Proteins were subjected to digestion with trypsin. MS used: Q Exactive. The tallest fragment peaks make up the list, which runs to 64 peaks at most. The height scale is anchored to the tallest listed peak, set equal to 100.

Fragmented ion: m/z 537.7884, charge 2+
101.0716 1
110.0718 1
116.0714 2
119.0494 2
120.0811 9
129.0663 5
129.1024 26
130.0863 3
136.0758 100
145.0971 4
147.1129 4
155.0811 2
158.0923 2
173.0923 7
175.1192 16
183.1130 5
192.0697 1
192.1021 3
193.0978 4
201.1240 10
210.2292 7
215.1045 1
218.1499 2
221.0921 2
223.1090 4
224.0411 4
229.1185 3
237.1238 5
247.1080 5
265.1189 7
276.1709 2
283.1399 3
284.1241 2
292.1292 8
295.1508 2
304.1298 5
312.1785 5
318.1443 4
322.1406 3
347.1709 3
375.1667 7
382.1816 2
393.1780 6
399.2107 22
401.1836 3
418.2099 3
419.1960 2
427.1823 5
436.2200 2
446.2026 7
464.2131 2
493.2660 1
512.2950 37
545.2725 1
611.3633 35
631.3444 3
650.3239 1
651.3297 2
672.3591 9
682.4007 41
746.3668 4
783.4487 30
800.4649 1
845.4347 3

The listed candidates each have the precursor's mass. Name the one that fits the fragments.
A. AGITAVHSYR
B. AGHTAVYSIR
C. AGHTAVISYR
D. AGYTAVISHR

D: AGYTAVISHR.

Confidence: 0.99
Identified fragments: 101.07 = a2 | 110.07 = immonium H | 129.07 = b2 | 136.08 = immonium Y | 145.10 = int. TA-CO | 155.08 = int. TA-H2O | 158.09 = y1-NH3 | 173.09 = int. TA | 175.12 = y1 | 183.11 = int. IS-H2O | 193.10 = int. GY-CO | 201.12 = int. IS | 221.09 = int. GY | 237.12 = int. YT-CO | 247.11 = int. YT-H2O | 265.12 = int. YT | 292.13 = b3 | 295.15 = y2-NH3 | 304.13 = int. GYT-H2O | 312.18 = y2 | 322.14 = int. GYT | 375.17 = b4-H2O | 382.18 = y3-NH3 | 393.18 = b4 | 399.21 = y3 | 436.22 = a5 | 446.20 = b5-H2O | 464.21 = b5 | 493.27 = y9-H2O²⁺ | 512.30 = y4 | 545.27 = b6-H2O | 611.36 = y5 | 682.40 = y6 | 783.45 = y7